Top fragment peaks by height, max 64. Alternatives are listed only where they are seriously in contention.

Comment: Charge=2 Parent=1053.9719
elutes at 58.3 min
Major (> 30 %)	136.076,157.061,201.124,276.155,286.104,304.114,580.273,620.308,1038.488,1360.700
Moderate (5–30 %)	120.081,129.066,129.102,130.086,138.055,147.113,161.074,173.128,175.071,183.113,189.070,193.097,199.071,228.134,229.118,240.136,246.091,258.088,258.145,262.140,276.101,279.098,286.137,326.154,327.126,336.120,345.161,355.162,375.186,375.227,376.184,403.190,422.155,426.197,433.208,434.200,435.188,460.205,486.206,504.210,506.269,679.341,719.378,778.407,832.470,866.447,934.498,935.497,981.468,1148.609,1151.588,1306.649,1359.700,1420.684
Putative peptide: SSEVGYDAM(ox)LGDFVNMVEK
Est. probability: 99%
Modified residues: oxidation on M9; Bond coverage: 14 of 18; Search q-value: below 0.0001; From protein: 60 kDa heat shock protein, mitochondrial (Hspd1, P63038); Protein's organism: Mus musculus; Observed mass: 2105.929 Da; Peptide ends: one end was not made by the enzyme; Order not fixed by the main ion series: Y6-M9
Peaks accounted for: 147.113 y1 | 276.155 y2 | 375.227 y3 | 506.269 y4 | 620.308 y5 | 719.378 y6 | 866.447 y7 | 981.468 y8 | 1038.488 y9 | 1151.588 y10 | 175.071 b2 | 304.114 b3 | 403.190 b4 | 460.205 b5 | 129.102 y1-H2O | 130.086 y1-NH3 | 258.145 y2-H2O | 1420.684 y13-CH4SO | 157.061 b2-H2O | 286.104 b3-H2O | 375.186 a4 | 201.124 int. EV-CO | 229.118 int. EV | 246.091 int. NM | 279.098 int. YD | 336.120 int. GYD | 345.161 int. VNM | 433.208 int. LGDF | 435.188 int. VGYD | 120.081 Imm-F | 136.076 Imm-Y

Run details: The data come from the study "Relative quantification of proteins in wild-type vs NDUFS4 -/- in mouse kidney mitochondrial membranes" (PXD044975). Source species: Mus musculus. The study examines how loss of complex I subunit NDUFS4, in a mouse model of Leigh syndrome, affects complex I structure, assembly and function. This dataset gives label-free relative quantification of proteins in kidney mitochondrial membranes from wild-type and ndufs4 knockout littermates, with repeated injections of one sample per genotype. The protease here was trypsin. Mass spectrometer Q Exactive HF, fragmentation HCD.